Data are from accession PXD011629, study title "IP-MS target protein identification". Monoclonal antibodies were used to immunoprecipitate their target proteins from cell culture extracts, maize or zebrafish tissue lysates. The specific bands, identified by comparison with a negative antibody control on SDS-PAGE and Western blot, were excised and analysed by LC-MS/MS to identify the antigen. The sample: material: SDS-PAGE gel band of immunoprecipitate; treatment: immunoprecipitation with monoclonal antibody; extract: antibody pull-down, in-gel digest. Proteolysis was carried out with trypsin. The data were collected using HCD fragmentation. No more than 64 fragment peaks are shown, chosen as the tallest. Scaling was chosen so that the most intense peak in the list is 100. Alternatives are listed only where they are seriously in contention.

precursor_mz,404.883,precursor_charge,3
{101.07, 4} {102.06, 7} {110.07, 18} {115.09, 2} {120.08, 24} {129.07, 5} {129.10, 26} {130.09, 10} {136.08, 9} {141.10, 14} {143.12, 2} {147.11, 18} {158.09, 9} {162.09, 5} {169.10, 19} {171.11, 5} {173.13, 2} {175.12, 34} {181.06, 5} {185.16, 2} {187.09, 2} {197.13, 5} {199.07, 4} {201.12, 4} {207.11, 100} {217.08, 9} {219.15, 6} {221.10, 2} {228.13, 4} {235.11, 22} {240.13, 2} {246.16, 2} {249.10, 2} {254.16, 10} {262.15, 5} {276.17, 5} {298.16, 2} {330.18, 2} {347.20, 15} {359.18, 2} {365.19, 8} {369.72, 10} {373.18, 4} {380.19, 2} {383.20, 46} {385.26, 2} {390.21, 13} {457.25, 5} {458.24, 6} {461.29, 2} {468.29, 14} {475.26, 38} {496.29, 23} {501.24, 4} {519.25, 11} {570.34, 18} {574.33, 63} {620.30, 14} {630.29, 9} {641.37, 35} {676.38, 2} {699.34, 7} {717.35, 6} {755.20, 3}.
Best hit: RPEIPTEQSR
Reliability: 0.99
Other possibilities: none close
PTMs: none | Calculated monoisotopic mass: 1211.6258 Da | Backbone bonds with an ion: 8 of 9 | Protein: ER membrane protein complex subunit 1 (EMC1, Q8N766) | Taxon: Homo sapiens | Stretches of unproven order: R1-P2
Annotation:
383.20  b3
175.12  y1
496.29  b4
468.29  a4
620.30  y5
390.21  y3
519.25  y4
254.16  b2
158.09  y1-NH3
365.19  b3-H2O
699.34  y6-H2O
102.06  Imm-E
717.35  y6
262.15  y2
501.24  y4-H2O
373.18  y3-NH3
101.07  Imm-Q
359.18  y6²⁺
240.13  b4-NH3²⁺
676.38  b6-H2O